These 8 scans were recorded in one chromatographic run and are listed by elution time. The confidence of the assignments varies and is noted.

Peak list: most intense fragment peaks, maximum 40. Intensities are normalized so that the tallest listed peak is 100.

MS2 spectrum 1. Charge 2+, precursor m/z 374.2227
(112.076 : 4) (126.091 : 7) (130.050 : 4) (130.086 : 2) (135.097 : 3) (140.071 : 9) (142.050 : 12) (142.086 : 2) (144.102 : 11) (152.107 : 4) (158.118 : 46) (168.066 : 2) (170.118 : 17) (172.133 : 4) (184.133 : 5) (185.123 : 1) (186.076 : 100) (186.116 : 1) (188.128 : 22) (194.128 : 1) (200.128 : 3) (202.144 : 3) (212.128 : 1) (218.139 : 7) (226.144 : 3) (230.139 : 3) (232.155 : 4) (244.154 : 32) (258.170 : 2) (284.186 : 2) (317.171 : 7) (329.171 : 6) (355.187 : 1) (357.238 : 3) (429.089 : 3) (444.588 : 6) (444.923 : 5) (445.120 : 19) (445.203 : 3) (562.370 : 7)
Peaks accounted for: -
Best match: not identified

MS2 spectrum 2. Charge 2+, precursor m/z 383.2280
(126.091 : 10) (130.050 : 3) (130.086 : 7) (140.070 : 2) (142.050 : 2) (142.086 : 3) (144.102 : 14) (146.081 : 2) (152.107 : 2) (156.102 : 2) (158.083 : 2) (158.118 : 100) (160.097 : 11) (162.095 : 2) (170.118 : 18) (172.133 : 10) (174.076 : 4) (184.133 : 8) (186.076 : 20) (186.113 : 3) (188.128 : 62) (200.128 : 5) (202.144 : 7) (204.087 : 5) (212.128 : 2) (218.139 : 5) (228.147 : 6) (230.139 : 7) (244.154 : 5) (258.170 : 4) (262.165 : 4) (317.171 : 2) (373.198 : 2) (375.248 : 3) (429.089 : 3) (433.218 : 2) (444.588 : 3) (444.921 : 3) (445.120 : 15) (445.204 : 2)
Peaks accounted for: -
Best match: no peptide assigned

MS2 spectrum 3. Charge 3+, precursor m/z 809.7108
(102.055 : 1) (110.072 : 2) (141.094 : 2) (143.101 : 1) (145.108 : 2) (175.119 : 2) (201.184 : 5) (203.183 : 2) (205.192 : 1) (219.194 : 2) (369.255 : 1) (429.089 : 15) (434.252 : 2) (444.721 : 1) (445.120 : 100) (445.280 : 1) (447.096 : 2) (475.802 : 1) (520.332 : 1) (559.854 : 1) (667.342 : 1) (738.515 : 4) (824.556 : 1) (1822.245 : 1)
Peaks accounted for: -
Best match: not identified

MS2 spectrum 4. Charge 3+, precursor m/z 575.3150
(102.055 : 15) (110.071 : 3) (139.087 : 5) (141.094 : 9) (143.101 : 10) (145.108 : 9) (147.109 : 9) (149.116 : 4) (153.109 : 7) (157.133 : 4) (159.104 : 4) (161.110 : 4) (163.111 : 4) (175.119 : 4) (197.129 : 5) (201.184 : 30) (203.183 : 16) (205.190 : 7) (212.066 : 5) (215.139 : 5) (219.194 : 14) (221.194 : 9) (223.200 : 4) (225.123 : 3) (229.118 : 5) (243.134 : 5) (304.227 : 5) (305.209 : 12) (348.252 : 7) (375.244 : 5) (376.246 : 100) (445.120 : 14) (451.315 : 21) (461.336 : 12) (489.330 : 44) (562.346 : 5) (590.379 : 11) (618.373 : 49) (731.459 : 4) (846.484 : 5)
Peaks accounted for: -
Best match: no reliable match

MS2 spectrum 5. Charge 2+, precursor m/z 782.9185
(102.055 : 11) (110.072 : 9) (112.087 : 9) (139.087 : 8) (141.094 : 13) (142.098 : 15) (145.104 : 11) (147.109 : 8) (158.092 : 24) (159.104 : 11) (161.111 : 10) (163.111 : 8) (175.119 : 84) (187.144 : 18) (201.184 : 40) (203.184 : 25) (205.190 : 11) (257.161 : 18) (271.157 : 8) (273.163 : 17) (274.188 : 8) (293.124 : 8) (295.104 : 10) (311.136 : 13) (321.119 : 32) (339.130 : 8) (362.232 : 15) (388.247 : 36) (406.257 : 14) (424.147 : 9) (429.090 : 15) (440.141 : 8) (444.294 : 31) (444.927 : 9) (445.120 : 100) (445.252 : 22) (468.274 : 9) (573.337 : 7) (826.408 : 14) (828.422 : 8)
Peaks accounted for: -
Best match: not identified

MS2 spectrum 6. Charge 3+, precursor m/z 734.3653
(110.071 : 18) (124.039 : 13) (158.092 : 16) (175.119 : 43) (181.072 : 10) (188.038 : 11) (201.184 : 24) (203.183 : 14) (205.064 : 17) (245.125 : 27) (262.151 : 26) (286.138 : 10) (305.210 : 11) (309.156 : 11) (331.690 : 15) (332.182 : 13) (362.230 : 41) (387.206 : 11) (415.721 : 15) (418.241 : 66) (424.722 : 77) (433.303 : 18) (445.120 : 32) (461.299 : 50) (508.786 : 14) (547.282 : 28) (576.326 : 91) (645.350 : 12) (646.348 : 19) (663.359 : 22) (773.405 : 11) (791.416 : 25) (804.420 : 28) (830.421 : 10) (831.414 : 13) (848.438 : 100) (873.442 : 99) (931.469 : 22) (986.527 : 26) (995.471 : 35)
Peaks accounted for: -
Best match: no reliable match

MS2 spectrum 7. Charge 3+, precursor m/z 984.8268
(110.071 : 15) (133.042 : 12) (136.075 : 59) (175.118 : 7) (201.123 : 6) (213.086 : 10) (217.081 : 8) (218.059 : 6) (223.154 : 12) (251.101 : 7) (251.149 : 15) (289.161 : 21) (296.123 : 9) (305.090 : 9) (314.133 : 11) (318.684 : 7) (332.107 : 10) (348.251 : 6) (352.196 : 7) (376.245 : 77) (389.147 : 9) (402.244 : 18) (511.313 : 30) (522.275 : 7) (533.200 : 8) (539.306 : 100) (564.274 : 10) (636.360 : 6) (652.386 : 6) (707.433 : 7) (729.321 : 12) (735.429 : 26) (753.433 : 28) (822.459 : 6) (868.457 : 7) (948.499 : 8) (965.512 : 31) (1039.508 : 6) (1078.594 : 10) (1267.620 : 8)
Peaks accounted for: y1 175.12, y3 289.16, y4 402.24, y6 652.39, y7 753.43, y8 868.46, y9 965.51, y10 1078.59, b1 376.25, b2 539.31, b3 636.36, b4 735.43, b5 822.46, b7 1039.51, b9 1267.62, y5-NH3 522.28, a1 348.25, a2 511.31, a4 707.43, internal LS 201.12, internal PD 213.09, internal SE 217.08, internal GC[Carbamidomethyl] 218.06, internal IH-CO 223.15, internal IH 251.15, internal PDT-H2O 296.12, internal SGC[Carbamidomethyl] 305.09, internal PDT 314.13, internal SED 332.11, internal TIH 352.20, internal C[Carbamidomethyl]LD 389.15, internal PDTIH 564.27, imm(H) 110.07, imm(C(cam)) 133.04, imm(Y) 136.08
Best match: [iTRAQ8plex]-AYPVSGC[Carbamidomethyl]LDYLSEDLPDTIHIGGR
Match confidence: firm, 99%
Other contenders: none close
Precursor error: -1.9 ppm
Protein: Death-inducer obliterator 1 (Dido1, A0A8I5ZXE0)
Order not shown by the fragments: G6-C7, L8-D9, Y10-D14, I19-H20

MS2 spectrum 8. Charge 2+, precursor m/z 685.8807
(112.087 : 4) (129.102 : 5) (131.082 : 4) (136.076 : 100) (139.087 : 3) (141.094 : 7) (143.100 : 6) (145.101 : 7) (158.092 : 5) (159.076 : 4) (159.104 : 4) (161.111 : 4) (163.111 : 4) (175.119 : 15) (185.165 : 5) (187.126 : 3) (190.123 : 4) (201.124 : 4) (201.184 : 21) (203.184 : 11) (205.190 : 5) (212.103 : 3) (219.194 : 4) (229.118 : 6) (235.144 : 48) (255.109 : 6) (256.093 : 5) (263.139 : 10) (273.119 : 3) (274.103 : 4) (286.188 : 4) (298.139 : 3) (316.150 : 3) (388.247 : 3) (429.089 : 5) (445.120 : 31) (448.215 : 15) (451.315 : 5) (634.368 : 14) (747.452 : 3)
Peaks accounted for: -
Best match: no confident match

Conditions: The sample was sourced from Rattus rattus. Digest: trypsin. These are HCD spectra acquired on LTQ Orbitrap Velos.